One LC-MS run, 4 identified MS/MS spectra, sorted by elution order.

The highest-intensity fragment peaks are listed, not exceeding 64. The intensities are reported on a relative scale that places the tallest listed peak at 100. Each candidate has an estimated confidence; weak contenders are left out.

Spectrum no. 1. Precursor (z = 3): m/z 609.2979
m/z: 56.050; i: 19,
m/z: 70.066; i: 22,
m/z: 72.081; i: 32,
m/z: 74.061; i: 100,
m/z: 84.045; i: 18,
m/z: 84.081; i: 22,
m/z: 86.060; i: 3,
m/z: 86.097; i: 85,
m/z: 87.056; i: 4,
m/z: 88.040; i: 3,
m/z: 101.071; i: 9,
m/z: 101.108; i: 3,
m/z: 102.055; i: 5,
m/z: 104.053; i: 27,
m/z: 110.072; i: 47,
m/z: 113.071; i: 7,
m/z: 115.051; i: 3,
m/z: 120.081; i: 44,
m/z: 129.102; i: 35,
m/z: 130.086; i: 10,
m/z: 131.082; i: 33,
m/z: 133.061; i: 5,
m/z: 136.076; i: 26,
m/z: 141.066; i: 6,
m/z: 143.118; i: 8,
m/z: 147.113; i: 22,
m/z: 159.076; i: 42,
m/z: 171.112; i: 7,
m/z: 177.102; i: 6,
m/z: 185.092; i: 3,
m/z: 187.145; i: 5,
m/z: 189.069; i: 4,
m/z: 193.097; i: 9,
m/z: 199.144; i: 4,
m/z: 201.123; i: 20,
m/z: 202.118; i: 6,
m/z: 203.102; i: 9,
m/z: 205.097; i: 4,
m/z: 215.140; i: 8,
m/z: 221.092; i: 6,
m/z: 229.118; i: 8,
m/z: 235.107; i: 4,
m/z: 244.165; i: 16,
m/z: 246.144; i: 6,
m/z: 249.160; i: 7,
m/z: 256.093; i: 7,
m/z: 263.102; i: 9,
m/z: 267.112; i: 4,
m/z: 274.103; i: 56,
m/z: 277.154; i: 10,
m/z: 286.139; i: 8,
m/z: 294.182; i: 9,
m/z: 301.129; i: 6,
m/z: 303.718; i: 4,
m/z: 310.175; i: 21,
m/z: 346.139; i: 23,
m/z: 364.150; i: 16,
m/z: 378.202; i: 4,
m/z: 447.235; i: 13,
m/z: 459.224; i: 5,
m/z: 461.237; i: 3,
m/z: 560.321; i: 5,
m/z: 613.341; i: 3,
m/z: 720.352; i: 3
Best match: TGDLGYMDKDGLLHYK (prob. 0.90)
Bonds covered: 7 of 15
Species: Fructobacillus tropaeoli
Neutral mass: 1824.872 Da
Residues the ladder does not order: T1-G2, G5-L12
Interpreted peaks:
m/z: 56.050; i: 19; id: ?,
m/z: 70.066; i: 22; id: ?,
m/z: 72.081; i: 32; id: ?,
m/z: 74.061; i: 100; id: y1 2+,
m/z: 84.045; i: 18; id: ?,
m/z: 84.081; i: 22; id: immonium K-NH3,
m/z: 86.060; i: 3; id: ?,
m/z: 86.097; i: 85; id: immonium L/I,
m/z: 87.056; i: 4; id: ?,
m/z: 88.040; i: 3; id: immonium D,
m/z: 101.071; i: 9; id: ?,
m/z: 101.108; i: 3; id: immonium K,
m/z: 102.055; i: 5; id: ?,
m/z: 104.053; i: 27; id: immonium M,
m/z: 110.072; i: 47; id: immonium H,
m/z: 113.071; i: 7; id: ?,
m/z: 115.051; i: 3; id: ?,
m/z: 120.081; i: 44; id: ?,
m/z: 129.102; i: 35; id: y1-H2O,
m/z: 130.086; i: 10; id: y1-NH3,
m/z: 131.082; i: 33; id: a2,
m/z: 133.061; i: 5; id: ?,
m/z: 136.076; i: 26; id: immonium Y,
m/z: 141.066; i: 6; id: b2-H2O,
m/z: 143.118; i: 8; id: int. LG-CO,
m/z: 147.113; i: 22; id: y1,
m/z: 159.076; i: 42; id: b2,
m/z: 171.112; i: 7; id: int. LG,
m/z: 177.102; i: 6; id: ?,
m/z: 185.092; i: 3; id: ?,
m/z: 187.145; i: 5; id: ?,
m/z: 189.069; i: 4; id: ?,
m/z: 193.097; i: 9; id: int. GY-CO,
m/z: 199.144; i: 4; id: ?,
m/z: 201.123; i: 20; id: int. DL-CO,
m/z: 202.118; i: 6; id: ?,
m/z: 203.102; i: 9; id: ?,
m/z: 205.097; i: 4; id: ?,
m/z: 215.140; i: 8; id: ?,
m/z: 221.092; i: 6; id: int. GY,
m/z: 229.118; i: 8; id: int. DL,
m/z: 235.107; i: 4; id: ?,
m/z: 244.165; i: 16; id: ?,
m/z: 246.144; i: 6; id: ?,
m/z: 249.160; i: 7; id: ?,
m/z: 256.093; i: 7; id: b3-H2O,
m/z: 263.102; i: 9; id: ?,
m/z: 267.112; i: 4; id: ?,
m/z: 274.103; i: 56; id: b3,
m/z: 277.154; i: 10; id: ?,
m/z: 286.139; i: 8; id: int. GDL,
m/z: 294.182; i: 9; id: ?,
m/z: 301.129; i: 6; id: int. HY,
m/z: 303.718; i: 4; id: ?,
m/z: 310.175; i: 21; id: y2,
m/z: 346.139; i: 23; id: ?,
m/z: 364.150; i: 16; id: ?,
m/z: 378.202; i: 4; id: ?,
m/z: 447.235; i: 13; id: y3,
m/z: 459.224; i: 5; id: ?,
m/z: 461.237; i: 3; id: ?,
m/z: 560.321; i: 5; id: y4,
m/z: 613.341; i: 3; id: ?,
m/z: 720.352; i: 3; id: y12 2+

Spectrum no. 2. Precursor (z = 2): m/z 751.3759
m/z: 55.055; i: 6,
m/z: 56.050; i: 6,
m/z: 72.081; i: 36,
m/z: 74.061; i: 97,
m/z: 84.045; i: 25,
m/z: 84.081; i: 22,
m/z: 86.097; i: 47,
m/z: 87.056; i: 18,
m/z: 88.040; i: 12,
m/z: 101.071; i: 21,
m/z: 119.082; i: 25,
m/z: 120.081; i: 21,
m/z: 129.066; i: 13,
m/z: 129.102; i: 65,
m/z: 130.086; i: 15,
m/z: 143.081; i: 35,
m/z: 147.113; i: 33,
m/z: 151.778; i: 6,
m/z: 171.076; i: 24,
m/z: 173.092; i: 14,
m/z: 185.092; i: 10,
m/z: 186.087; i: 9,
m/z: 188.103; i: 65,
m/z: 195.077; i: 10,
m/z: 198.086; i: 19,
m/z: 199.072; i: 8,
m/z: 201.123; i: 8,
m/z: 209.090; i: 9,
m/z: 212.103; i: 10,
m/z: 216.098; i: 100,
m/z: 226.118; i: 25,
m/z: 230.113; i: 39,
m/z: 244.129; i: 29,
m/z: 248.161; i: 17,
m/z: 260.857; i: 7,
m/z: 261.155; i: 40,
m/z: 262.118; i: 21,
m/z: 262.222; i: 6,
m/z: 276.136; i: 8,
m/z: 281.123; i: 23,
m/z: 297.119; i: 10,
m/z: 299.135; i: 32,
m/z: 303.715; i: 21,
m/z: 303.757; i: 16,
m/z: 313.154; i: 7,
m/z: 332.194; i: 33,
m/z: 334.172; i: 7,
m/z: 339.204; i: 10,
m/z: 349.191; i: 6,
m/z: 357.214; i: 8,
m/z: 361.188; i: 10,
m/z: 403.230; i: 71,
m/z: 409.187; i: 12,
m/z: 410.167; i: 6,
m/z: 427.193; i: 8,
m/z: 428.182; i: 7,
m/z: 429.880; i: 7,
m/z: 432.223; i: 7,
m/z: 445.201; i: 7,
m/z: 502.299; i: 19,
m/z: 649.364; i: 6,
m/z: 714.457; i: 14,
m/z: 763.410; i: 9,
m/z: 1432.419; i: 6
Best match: NTTQFFNFVAANK (prob. 0.99)
Bonds covered: 9 of 12
Species: Fructobacillus tropaeoli
Neutral mass: 1500.737 Da
Residues the ladder does not order: N1-T2, T3-Q4
Interpreted peaks:
m/z: 55.055; i: 6; id: ?,
m/z: 56.050; i: 6; id: ?,
m/z: 72.081; i: 36; id: immonium V,
m/z: 74.061; i: 97; id: immonium T,
m/z: 84.045; i: 25; id: immonium Q-NH3,
m/z: 84.081; i: 22; id: immonium K-NH3,
m/z: 86.097; i: 47; id: ?,
m/z: 87.056; i: 18; id: a1,
m/z: 88.040; i: 12; id: ?,
m/z: 101.071; i: 21; id: immonium Q,
m/z: 119.082; i: 25; id: ?,
m/z: 120.081; i: 21; id: immonium F,
m/z: 129.066; i: 13; id: ?,
m/z: 129.102; i: 65; id: y1-H2O,
m/z: 130.086; i: 15; id: y1-NH3,
m/z: 143.081; i: 35; id: int. AA,
m/z: 147.113; i: 33; id: y1,
m/z: 151.778; i: 6; id: ?,
m/z: 171.076; i: 24; id: ?,
m/z: 173.092; i: 14; id: ?,
m/z: 185.092; i: 10; id: ?,
m/z: 186.087; i: 9; id: int. AN,
m/z: 188.103; i: 65; id: a2,
m/z: 195.077; i: 10; id: ?,
m/z: 198.086; i: 19; id: b2-H2O,
m/z: 199.072; i: 8; id: b2-NH3,
m/z: 201.123; i: 8; id: ?,
m/z: 209.090; i: 9; id: ?,
m/z: 212.103; i: 10; id: int. TQ-H2O,
m/z: 216.098; i: 100; id: b2,
m/z: 226.118; i: 25; id: ?,
m/z: 230.113; i: 39; id: int. TQ,
m/z: 244.129; i: 29; id: y2-NH3,
m/z: 248.161; i: 17; id: ?,
m/z: 260.857; i: 7; id: ?,
m/z: 261.155; i: 40; id: y2,
m/z: 262.118; i: 21; id: int. FN,
m/z: 262.222; i: 6; id: ?,
m/z: 276.136; i: 8; id: int. QF,
m/z: 281.123; i: 23; id: ?,
m/z: 297.119; i: 10; id: ?,
m/z: 299.135; i: 32; id: b3-H2O,
m/z: 303.715; i: 21; id: ?,
m/z: 303.757; i: 16; id: ?,
m/z: 313.154; i: 7; id: ?,
m/z: 332.194; i: 33; id: y3,
m/z: 334.172; i: 7; id: ?,
m/z: 339.204; i: 10; id: ?,
m/z: 349.191; i: 6; id: ?,
m/z: 357.214; i: 8; id: ?,
m/z: 361.188; i: 10; id: int. NFV,
m/z: 403.230; i: 71; id: y4,
m/z: 409.187; i: 12; id: int. FFN,
m/z: 410.167; i: 6; id: ?,
m/z: 427.193; i: 8; id: b4-H2O,
m/z: 428.182; i: 7; id: b4-NH3,
m/z: 429.880; i: 7; id: ?,
m/z: 432.223; i: 7; id: int. NFVA,
m/z: 445.201; i: 7; id: b4,
m/z: 502.299; i: 19; id: y5,
m/z: 649.364; i: 6; id: y6,
m/z: 714.457; i: 14; id: ?,
m/z: 763.410; i: 9; id: y7,
m/z: 1432.419; i: 6; id: ?

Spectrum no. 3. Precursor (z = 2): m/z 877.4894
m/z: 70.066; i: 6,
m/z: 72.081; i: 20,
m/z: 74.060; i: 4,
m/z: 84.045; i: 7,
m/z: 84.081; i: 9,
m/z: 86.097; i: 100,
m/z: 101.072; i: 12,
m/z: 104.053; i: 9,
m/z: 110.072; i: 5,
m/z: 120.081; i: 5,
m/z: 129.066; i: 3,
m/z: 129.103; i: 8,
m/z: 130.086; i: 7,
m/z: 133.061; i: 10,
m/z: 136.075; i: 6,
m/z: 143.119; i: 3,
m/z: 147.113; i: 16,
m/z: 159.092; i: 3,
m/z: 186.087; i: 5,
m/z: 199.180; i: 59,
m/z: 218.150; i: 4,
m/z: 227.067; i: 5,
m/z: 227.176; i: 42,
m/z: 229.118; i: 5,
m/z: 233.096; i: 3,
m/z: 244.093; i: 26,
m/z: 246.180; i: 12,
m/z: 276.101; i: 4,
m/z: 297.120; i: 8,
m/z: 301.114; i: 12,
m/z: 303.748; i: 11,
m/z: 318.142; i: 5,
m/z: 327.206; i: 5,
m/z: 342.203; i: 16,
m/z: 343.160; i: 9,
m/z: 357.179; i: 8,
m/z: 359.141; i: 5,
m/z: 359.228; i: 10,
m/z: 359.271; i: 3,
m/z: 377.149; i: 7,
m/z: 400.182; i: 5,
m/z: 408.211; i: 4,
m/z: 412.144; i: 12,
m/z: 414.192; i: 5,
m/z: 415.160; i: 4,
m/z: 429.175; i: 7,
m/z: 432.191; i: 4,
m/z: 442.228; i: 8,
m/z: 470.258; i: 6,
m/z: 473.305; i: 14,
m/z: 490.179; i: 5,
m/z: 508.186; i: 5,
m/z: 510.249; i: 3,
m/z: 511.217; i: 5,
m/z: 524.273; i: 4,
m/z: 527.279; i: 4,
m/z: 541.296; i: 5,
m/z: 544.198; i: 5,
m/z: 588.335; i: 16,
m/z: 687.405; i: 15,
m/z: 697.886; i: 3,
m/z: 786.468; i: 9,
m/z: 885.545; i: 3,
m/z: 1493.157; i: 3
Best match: LLDQGQDVVVVDNLVK (prob. 0.99)
Bonds covered: 12 of 15
Species: Fructobacillus tropaeoli
Neutral mass: 1752.964 Da
Residues the ladder does not order: Q6-V8
Interpreted peaks:
m/z: 70.066; i: 6; id: ?,
m/z: 72.081; i: 20; id: immonium V,
m/z: 74.060; i: 4; id: ?,
m/z: 84.045; i: 7; id: immonium Q-NH3,
m/z: 84.081; i: 9; id: immonium K-NH3,
m/z: 86.097; i: 100; id: immonium L/I,
m/z: 101.072; i: 12; id: immonium Q,
m/z: 104.053; i: 9; id: ?,
m/z: 110.072; i: 5; id: ?,
m/z: 120.081; i: 5; id: ?,
m/z: 129.066; i: 3; id: ?,
m/z: 129.103; i: 8; id: y1-H2O,
m/z: 130.086; i: 7; id: y1-NH3,
m/z: 133.061; i: 10; id: ?,
m/z: 136.075; i: 6; id: ?,
m/z: 143.119; i: 3; id: ?,
m/z: 147.113; i: 16; id: y1,
m/z: 159.092; i: 3; id: ?,
m/z: 186.087; i: 5; id: int. QG,
m/z: 199.180; i: 59; id: a2,
m/z: 218.150; i: 4; id: ?,
m/z: 227.067; i: 5; id: ?,
m/z: 227.176; i: 42; id: b2,
m/z: 229.118; i: 5; id: int. LD,
m/z: 233.096; i: 3; id: ?,
m/z: 244.093; i: 26; id: int. DQ,
m/z: 246.180; i: 12; id: y2,
m/z: 276.101; i: 4; id: ?,
m/z: 297.120; i: 8; id: ?,
m/z: 301.114; i: 12; id: int. DQG,
m/z: 303.748; i: 11; id: ?,
m/z: 318.142; i: 5; id: ?,
m/z: 327.206; i: 5; id: int. NLV,
m/z: 342.203; i: 16; id: b3,
m/z: 343.160; i: 9; id: int. QDV,
m/z: 357.179; i: 8; id: int. LDQ,
m/z: 359.141; i: 5; id: ?,
m/z: 359.228; i: 10; id: ?,
m/z: 359.271; i: 3; id: y3,
m/z: 377.149; i: 7; id: ?,
m/z: 400.182; i: 5; id: int. GQDV,
m/z: 408.211; i: 4; id: ?,
m/z: 412.144; i: 12; id: ?,
m/z: 414.192; i: 5; id: ?,
m/z: 415.160; i: 4; id: ?,
m/z: 429.175; i: 7; id: int. DQGQ,
m/z: 432.191; i: 4; id: ?,
m/z: 442.228; i: 8; id: int. QDVV,
m/z: 470.258; i: 6; id: b4,
m/z: 473.305; i: 14; id: y4,
m/z: 490.179; i: 5; id: ?,
m/z: 508.186; i: 5; id: ?,
m/z: 510.249; i: 3; id: b5-NH3,
m/z: 511.217; i: 5; id: ?,
m/z: 524.273; i: 4; id: ?,
m/z: 527.279; i: 4; id: b5,
m/z: 541.296; i: 5; id: ?,
m/z: 544.198; i: 5; id: ?,
m/z: 588.335; i: 16; id: y5,
m/z: 687.405; i: 15; id: y6,
m/z: 697.886; i: 3; id: y13-H2O 2+,
m/z: 786.468; i: 9; id: y7,
m/z: 885.545; i: 3; id: y8,
m/z: 1493.157; i: 3; id: ?

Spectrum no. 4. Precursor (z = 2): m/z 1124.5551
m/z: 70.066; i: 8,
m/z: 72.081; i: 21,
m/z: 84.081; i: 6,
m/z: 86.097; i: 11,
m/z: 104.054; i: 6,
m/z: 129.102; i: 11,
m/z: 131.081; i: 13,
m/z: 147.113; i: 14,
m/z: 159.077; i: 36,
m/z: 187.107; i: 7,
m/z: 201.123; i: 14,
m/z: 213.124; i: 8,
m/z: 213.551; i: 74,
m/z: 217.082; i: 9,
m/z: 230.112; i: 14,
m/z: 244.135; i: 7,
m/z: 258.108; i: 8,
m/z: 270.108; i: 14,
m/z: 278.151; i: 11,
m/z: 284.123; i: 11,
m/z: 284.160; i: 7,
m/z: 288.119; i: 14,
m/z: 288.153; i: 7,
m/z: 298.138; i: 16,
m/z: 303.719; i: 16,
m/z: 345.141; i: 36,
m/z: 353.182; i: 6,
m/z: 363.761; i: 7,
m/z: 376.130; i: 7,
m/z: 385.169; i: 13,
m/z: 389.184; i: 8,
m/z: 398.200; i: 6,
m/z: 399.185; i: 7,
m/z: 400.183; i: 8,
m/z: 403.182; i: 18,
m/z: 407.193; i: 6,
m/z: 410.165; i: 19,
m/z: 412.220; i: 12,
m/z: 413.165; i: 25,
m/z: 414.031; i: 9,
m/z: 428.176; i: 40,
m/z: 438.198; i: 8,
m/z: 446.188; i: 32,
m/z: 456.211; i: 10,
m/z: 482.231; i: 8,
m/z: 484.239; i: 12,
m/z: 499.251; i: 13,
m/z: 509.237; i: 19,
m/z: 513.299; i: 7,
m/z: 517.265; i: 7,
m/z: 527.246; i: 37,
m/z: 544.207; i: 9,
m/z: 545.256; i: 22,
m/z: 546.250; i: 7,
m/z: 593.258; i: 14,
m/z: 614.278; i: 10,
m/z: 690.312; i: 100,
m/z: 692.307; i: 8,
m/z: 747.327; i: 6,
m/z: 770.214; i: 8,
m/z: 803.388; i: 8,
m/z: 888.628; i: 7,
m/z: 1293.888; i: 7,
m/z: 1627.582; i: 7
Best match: SAADTVSDVTVSVVNLPGEEMK (prob. 0.99)
Bonds covered: 12 of 21
Species: Fructobacillus tropaeoli
Neutral mass: 2247.096 Da
Residues the ladder does not order: S1-A2, S7-D8, V9-N15, G18-E19
Interpreted peaks:
m/z: 70.066; i: 8; id: immonium P,
m/z: 72.081; i: 21; id: immonium V,
m/z: 84.081; i: 6; id: immonium K-NH3,
m/z: 86.097; i: 11; id: immonium L/I,
m/z: 104.054; i: 6; id: immonium M,
m/z: 129.102; i: 11; id: y1-H2O,
m/z: 131.081; i: 13; id: a2,
m/z: 147.113; i: 14; id: y1,
m/z: 159.077; i: 36; id: b2,
m/z: 187.107; i: 7; id: int. VS,
m/z: 201.123; i: 14; id: int. TV,
m/z: 213.124; i: 8; id: ?,
m/z: 213.551; i: 74; id: ?,
m/z: 217.082; i: 9; id: int. DT,
m/z: 230.112; i: 14; id: b3,
m/z: 244.135; i: 7; id: ?,
m/z: 258.108; i: 8; id: int. AAD,
m/z: 270.108; i: 14; id: int. ADT-H2O,
m/z: 278.151; i: 11; id: y2,
m/z: 284.123; i: 11; id: int. PGE,
m/z: 284.160; i: 7; id: ?,
m/z: 288.119; i: 14; id: int. ADT,
m/z: 288.153; i: 7; id: int. TVS,
m/z: 298.138; i: 16; id: ?,
m/z: 303.719; i: 16; id: ?,
m/z: 345.141; i: 36; id: b4,
m/z: 353.182; i: 6; id: ?,
m/z: 363.761; i: 7; id: ?,
m/z: 376.130; i: 7; id: ?,
m/z: 385.169; i: 13; id: ?,
m/z: 389.184; i: 8; id: y3-H2O,
m/z: 398.200; i: 6; id: ?,
m/z: 399.185; i: 7; id: ?,
m/z: 400.183; i: 8; id: ?,
m/z: 403.182; i: 18; id: int. DTVS,
m/z: 407.193; i: 6; id: y3,
m/z: 410.165; i: 19; id: ?,
m/z: 412.220; i: 12; id: ?,
m/z: 413.165; i: 25; id: int. PGEE,
m/z: 414.031; i: 9; id: ?,
m/z: 428.176; i: 40; id: b5-H2O,
m/z: 438.198; i: 8; id: ?,
m/z: 446.188; i: 32; id: b5,
m/z: 456.211; i: 10; id: ?,
m/z: 482.231; i: 8; id: ?,
m/z: 484.239; i: 12; id: ?,
m/z: 499.251; i: 13; id: ?,
m/z: 509.237; i: 19; id: ?,
m/z: 513.299; i: 7; id: ?,
m/z: 517.265; i: 7; id: ?,
m/z: 527.246; i: 37; id: b6-H2O,
m/z: 544.207; i: 9; id: int. PGEEM,
m/z: 545.256; i: 22; id: b6,
m/z: 546.250; i: 7; id: ?,
m/z: 593.258; i: 14; id: y5,
m/z: 614.278; i: 10; id: b7-H2O,
m/z: 690.312; i: 100; id: y6,
m/z: 692.307; i: 8; id: ?,
m/z: 747.327; i: 6; id: b8,
m/z: 770.214; i: 8; id: ?,
m/z: 803.388; i: 8; id: y7,
m/z: 888.628; i: 7; id: ?,
m/z: 1293.888; i: 7; id: ?,
m/z: 1627.582; i: 7; id: ?

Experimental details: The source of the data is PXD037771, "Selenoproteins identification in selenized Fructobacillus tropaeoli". This sample is of Fructobacillus tropaeoli origin. Sample details: strain: CRL 2034; material: cell-free extract; medium: MRSf; time: 24 h growth; extract: size-exclusion chromatography selenium peak fraction, trypsin digest. For digestion, trypsin was used. Instrument: Q Exactive HF (fragmentation by HCD).